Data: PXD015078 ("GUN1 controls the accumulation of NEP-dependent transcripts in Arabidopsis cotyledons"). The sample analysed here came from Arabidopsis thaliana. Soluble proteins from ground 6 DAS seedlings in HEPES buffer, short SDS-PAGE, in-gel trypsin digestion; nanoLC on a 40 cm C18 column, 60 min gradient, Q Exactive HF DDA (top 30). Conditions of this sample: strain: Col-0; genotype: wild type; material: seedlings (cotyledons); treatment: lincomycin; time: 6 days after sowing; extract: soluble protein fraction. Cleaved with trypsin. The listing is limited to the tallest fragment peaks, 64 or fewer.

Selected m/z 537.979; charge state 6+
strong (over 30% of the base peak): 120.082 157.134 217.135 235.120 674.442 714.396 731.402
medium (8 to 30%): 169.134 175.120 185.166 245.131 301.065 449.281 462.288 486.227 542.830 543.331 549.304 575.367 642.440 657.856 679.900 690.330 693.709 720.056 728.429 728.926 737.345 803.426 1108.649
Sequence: KPHVLVIPFPQSGHMVPHLDLTHQILLR, 0.90
Elemental formula: C150H240N42O35S
Calculated monoisotopic mass: 3221.8012 Da
Backbone bonds with an ion: 9 of 27
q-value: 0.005
Order taken from the database: K1-V4, I7-F9, P10-V16, H18-L19, D20-H23, Q24-L27
Explained peaks: 120.08 [imm(F)] | 175.12 [y1] | 462.29 [b4] | 575.37 [b5] | 642.44 [y5] | 674.44 [b6] | 679.90 [y11²⁺] | 728.43 [y12²⁺] | 728.93 [y12²⁺ iso1] | 731.40 [y19³⁺] | 1108.65 [y9]